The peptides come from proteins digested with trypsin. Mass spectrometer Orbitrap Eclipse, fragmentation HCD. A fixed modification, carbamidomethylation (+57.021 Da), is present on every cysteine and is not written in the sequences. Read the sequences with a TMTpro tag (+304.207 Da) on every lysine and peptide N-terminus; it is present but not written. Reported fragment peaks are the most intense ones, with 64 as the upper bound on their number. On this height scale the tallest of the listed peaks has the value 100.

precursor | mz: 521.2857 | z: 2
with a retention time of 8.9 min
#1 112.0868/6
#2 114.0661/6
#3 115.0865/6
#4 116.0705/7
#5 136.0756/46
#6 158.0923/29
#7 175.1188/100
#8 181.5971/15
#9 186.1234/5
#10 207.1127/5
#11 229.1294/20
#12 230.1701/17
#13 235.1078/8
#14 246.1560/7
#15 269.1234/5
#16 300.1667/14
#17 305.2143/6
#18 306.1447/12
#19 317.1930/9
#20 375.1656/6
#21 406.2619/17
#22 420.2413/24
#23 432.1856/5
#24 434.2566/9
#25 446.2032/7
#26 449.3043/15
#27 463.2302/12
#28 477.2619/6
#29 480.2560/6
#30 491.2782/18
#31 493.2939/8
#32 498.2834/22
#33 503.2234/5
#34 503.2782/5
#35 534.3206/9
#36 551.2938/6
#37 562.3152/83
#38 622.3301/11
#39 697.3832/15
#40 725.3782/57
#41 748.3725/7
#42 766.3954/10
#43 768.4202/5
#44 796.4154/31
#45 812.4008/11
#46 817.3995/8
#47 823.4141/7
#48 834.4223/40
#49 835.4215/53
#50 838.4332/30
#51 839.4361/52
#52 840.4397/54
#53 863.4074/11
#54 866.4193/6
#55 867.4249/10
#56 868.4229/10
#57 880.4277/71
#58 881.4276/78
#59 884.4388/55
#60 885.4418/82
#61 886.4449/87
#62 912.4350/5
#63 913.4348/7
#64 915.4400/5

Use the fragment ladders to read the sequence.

Precursor record: m/z 521.2857 | charge 2+ | neutral mass 1040.557 Da.

The y series is read from the C-terminus and starts from water plus a proton (19.018):
y1 175.1188: +156.1010 = R
y2 246.1560: +71.0372 = A
y3 317.1930: +71.0370 = A
y4 480.2560: +163.0630 = Y
y5 551.2938: +71.0378 = A
y6 622.3301: +71.0363 = A
How far from the last y ion to MH+? 419.23 = tentatively D, after taking off the terminal +304.21

b ions: N-terminus first, starting mass one proton (1.007):
b1 420.2413: +419.2340 = tentatively D, after taking off the terminal +304.21
b2 491.2782: +71.0369 = A
b3 562.3152: +71.0370 = A
b4 725.3782: +163.0630 = Y
b5 796.4154: +71.0372 = A
From the final b ion to the whole peptide (MH+ minus water): 227.14 = a gap consistent with A + R, or L/I + N, or Q + V

Sequence with mass gaps: {419.2340}AAYAAR.

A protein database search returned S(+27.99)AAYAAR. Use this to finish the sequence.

(+304.21)-S(+27.99) accounts for the 419.2340 gap (calc. 419.234).
Peptide mass: 1040.558 Da (calculated).

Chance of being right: 90%
What each peak is:
m/z 175.1188: y1
m/z 246.1560: y2
m/z 317.1930: y3
m/z 480.2560: y4
m/z 551.2938: y5
m/z 622.3301: y6
m/z 420.2413: b1
m/z 491.2782: b2
m/z 562.3152: b3
m/z 725.3782: b4
m/z 796.4154: b5
m/z 158.0923: y1-17
m/z 229.1294: y2-17
m/z 300.1667: y3-17
m/z 463.2302: y4-17
m/z 534.3206: a3
m/z 697.3832: a4
m/z 768.4202: a5
m/z 306.1447: int(AAY)
m/z 112.0868: imm R-17
m/z 136.0756: imm Y
m/z 305.2143: whole tag